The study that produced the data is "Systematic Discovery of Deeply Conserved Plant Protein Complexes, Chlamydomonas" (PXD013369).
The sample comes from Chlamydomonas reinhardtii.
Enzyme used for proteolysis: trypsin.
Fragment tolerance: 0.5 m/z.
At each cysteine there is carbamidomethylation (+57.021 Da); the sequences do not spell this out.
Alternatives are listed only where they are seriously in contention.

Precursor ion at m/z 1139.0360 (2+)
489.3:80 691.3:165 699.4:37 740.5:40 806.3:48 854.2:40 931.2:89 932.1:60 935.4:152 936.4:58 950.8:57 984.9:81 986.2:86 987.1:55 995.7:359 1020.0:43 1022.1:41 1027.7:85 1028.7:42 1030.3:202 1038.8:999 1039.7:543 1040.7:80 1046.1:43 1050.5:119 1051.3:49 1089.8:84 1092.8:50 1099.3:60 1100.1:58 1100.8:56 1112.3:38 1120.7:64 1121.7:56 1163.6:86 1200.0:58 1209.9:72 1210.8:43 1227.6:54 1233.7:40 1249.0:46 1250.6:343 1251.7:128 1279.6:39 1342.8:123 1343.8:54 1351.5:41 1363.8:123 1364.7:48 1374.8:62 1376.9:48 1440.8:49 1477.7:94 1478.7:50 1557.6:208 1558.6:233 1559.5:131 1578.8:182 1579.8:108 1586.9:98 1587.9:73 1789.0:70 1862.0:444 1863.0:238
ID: WTKPSVTNISLDEDSDEAGGR
Confidence: near certain, 99%
Elemental formula: C95H149N27O38; Error: +0.8 ppm; Share of listed intensity explained: 49%; Bonds covered: 13 of 20; Measured neutral mass: 2276.057 Da
Matched peaks: y_5 (489.3) | y_7 (691.3) | b_6 (699.4) | y_8 (806.3) | y_9 (935.4) | y_9 M+1 (936.4) | b_18-18(2+) (986.2) | y_19(2+) (995.7) | b_9 (1027.7) | b_9 M+1 (1028.7) | y_20(2+) (1046.1) | y_10 (1050.5) | y_10 M+1 (1051.3) | y_11 (1163.6) | b_11-18 (1209.9) | b_11 (1227.6) | y_12 (1250.6) | y_12 M+1 (1251.7) | b_12 (1342.8) | b_12 M+1 (1343.8) | y_13 (1363.8) | y_13 M+1 (1364.7) | y_14 (1477.7) | y_14 M+1 (1478.7) | y_15 (1578.8) | y_15 M+1 (1579.8) | b_14 (1586.9) | b_14 M+1 (1587.9) | b_16 (1789.0) | y_18 (1862.0) | y_18 M+1 (1863.0)